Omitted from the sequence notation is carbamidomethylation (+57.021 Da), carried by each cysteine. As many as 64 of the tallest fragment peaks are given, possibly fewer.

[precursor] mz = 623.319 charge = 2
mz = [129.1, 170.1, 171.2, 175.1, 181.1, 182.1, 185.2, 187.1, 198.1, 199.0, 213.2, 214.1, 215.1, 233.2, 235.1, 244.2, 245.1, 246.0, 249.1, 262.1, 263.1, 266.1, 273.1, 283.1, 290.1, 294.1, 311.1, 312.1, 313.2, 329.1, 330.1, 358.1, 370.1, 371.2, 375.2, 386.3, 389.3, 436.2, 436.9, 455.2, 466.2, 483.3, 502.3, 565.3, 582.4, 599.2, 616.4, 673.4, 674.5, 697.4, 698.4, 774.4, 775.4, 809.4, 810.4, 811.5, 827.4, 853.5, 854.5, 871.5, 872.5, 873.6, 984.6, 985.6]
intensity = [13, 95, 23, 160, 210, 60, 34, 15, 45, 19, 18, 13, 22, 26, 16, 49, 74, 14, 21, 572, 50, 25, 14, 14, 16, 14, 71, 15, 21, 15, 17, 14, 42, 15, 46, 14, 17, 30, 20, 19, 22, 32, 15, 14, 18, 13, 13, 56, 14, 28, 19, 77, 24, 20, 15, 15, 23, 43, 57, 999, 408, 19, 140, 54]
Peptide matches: {"NM[+15.9949]IPTGNIVDR": "high"}
PTMs: oxidation on M2 | Formula: C51H88N16O18S | Stretches of unproven order: N1-M2, G6-D10
Identified fragments:
- y8, 871.5
- b2, 262.1
- y8+i, 872.5
- y1, 175.1
- y9, 984.6
- y7, 774.4
- b2-NH3, 245.1
- y8-NH3, 854.5
- y6, 673.4
- y9+i, 985.6
- b2-H2O, 244.2
- b3, 375.2
- y8-H2O, 853.5
- y8^2, 436.2
- y7+i, 775.4
- y6+i, 674.5

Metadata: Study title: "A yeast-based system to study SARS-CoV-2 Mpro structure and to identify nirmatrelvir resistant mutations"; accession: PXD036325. Species in the dataset: Saccharomyces cerevisiae and Caenorhabditis elegans. Sample conditions: strain: BY4741 pdr5 deletion; material: whole-cell lysate; medium: SC-Ura with 2% galactose; time: 6 h galactose induction. Recorded on Orbitrap Fusion Lumos. Expect fragment mass errors of up to 0.5 m/z.